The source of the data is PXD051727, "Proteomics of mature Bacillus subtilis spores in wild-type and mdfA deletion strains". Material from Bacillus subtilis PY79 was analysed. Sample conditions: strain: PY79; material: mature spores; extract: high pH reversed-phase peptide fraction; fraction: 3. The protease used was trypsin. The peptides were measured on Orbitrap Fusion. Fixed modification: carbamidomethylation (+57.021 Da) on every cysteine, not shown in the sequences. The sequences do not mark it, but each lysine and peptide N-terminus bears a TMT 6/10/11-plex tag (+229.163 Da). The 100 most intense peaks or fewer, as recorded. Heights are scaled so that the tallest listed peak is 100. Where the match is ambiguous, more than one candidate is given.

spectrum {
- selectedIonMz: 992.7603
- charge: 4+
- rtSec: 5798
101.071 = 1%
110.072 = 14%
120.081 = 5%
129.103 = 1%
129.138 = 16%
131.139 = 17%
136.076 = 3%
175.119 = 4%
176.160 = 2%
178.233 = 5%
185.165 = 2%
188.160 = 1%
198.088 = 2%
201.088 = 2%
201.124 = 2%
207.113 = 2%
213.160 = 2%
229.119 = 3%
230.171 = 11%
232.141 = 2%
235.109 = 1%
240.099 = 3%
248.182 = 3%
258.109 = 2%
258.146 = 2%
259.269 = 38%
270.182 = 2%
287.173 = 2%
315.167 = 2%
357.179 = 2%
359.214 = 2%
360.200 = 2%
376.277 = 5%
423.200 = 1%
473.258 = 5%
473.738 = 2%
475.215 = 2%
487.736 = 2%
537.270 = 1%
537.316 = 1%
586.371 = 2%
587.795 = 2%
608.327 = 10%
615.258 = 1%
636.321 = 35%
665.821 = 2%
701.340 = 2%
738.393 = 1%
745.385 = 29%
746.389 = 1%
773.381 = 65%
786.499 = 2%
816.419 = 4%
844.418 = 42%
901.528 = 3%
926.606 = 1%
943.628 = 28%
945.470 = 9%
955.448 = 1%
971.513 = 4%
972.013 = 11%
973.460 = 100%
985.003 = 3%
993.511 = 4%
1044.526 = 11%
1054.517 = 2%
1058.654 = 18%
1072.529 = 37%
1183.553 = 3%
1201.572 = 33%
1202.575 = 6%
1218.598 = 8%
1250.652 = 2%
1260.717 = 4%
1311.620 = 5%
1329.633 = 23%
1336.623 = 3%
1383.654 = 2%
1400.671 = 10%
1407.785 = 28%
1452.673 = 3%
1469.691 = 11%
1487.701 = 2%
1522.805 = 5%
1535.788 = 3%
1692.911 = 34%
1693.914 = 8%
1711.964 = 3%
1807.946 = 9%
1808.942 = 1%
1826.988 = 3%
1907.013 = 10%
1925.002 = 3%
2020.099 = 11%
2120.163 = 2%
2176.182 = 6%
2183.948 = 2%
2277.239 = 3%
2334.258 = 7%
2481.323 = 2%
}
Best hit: ENYHAEVEQASFGTGVLVDGLDFSDDKLLQGR (near certain)
Modifications: only the fixed ones
Chemical formula: C169[13C]8H273N43[15N]2O58
Precursor mass error: +2.9 ppm
Bond coverage: 27 of 31
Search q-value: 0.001
From protein: Catalase X (katX, P94377)
Position in protein: 336-367
Species: Bacillus subtilis
Observed mass: 3967.012 Da
Cleavage: one end was not made by the enzyme
Annotated peaks:
  101.071 immonium Q
  110.072 immonium H
  120.081 immonium F
  129.138 reporter ion
  131.139 reporter ion
  136.076 immonium Y
  175.119 y1
  185.165 int(VL-CO)
  201.088 int(AE)
  201.124 int(EV-CO)
  207.113 int(SF-CO)
  213.160 int(VL)
  229.119 int(EV)
  230.171 whole tag
  232.141 y2
  235.109 int(SF)
  240.099 int(EQ-H2O)
  258.109 int(EQ)
  258.146 int(TGV)
  270.182 int(GVL)
  315.167 int(GTGV)
  357.179 int(VEQ)
  359.214 b1
  360.200 y3
  473.258 b2
  586.371 y5
  608.327 a3
  636.321 b3
  745.385 a4
  746.389 a4 iso1
  773.381 b4
  816.419 a5
  844.418 b5
  926.606 y6-NH3
  943.628 y6
  945.470 a6
  955.448 b6-H2O
  973.460 b6
  1054.517 b7-H2O
  1058.654 y7
  1072.529 b7
  1183.553 b8-H2O
  1201.572 b8
  1202.575 b8 iso1
  1260.717 y9
  1311.620 b9-H2O
  1329.633 b9
  1383.654 b10-NH3
  1400.671 b10
  1407.785 y10
  1469.691 b11-H2O
  1487.701 b11
  1522.805 y11
  1692.911 y13
  1693.914 y13 iso1
  1807.946 y14
  1808.942 y14 iso1
  1907.013 y15
  2020.099 y16
  2176.182 y18
  2277.239 y19
  2334.258 y20
  2481.323 y21